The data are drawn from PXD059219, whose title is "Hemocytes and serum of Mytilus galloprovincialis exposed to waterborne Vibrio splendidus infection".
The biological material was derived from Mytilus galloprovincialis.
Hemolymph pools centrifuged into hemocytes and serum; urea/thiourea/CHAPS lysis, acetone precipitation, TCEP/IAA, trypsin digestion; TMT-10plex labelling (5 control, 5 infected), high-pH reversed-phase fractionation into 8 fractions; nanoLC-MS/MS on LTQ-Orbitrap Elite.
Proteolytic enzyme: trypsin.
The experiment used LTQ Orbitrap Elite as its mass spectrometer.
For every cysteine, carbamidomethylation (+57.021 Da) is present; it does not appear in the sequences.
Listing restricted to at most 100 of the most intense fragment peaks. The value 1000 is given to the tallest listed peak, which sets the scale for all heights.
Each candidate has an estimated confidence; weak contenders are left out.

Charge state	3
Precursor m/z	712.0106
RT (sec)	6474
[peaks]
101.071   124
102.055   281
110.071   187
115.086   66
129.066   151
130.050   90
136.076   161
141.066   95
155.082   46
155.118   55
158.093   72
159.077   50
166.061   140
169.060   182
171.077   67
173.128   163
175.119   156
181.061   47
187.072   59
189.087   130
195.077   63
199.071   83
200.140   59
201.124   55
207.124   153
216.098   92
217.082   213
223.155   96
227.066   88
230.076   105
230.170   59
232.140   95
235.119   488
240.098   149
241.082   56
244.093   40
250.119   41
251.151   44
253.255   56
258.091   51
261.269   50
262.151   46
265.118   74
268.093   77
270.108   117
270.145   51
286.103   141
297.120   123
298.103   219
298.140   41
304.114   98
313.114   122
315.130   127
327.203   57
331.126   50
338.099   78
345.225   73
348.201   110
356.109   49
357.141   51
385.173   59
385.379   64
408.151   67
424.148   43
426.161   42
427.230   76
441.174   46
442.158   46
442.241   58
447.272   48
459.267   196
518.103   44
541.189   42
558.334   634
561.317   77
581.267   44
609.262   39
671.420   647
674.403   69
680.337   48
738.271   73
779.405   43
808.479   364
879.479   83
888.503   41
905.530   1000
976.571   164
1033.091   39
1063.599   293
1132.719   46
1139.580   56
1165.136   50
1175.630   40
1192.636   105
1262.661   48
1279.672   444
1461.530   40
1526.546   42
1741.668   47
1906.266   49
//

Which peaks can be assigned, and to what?
| m/z | ion |
|---|---|
| 175.119 | y1+ +R |
| 232.140 | y2+ +G |
| 345.225 | y3+ +I |
| 459.267 | y4+ +N |
| 558.334 | y5+ +V |
| 671.420 | y6+ +I |
| 808.479 | y7+ +H |
| 905.530 | y8+ +P |
| 976.571 | y9+ +A |
| 1063.599 | y10+ +S |
| 1192.636 | y11+ +E |
| 1279.672 | y12+ +S |
| 169.060 | b2+ +(-17.03)-QG |
| 298.103 | b3+ +E |
| 426.161 | b4+ +Q |
| 541.189 | b5+ +D |
| 158.093 | y1-NH3+ |
| 442.241 | y4-NH3+ |
| 888.503 | y8-NH3+ |
| 408.151 | b4-H2O+ |
| 738.271 | b7-H2O+ |
| 141.066 | a2+ |
| 270.108 | a3+ |
| 159.077 | int SA |
| 173.128 | int TV-CO |
| 187.072 | int GE |
| 189.087 | int SE-CO |
| 199.071 | int SE-H2O |
| 201.124 | int TV |
| 207.124 | int PH-CO |
| 216.098 | int NT |
| 217.082 | int SE |
| 223.155 | int HI-CO |
| 230.076 | int DN |
| 235.119 | int PH |
| 244.093 | int QD |
| 251.151 | int HI |
| 286.103 | int SES-H2O |
| 297.120 | int GEQ-H2O |
| 304.114 | int SES |
| 313.114 | int DNT-H2O |
| 315.130 | int GEQ |
| 327.203 | int IVN |
| 331.126 | int DNT |
| 348.201 | int PHI |
| 385.173 | int ESAP |
| 447.272 | int PHIV |
| 561.317 | int PHIVN |
| 101.071 | Q immonium |
| 102.055 | E immonium |
| 110.071 | H immonium |

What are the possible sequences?
(-17.03)-QGEQDNTVSESAPHIVNIGR
Match confidence: 0.99

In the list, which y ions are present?
y1, y2, y3, y4, y5, y6, y7, y8, y9, y10, y11 and y12.

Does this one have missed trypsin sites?
No missed sites.

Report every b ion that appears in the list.
b2, b3, b4 and b5.

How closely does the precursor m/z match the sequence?
Since the calculated m/z is 712.0102, the error works out to +0.6 ppm.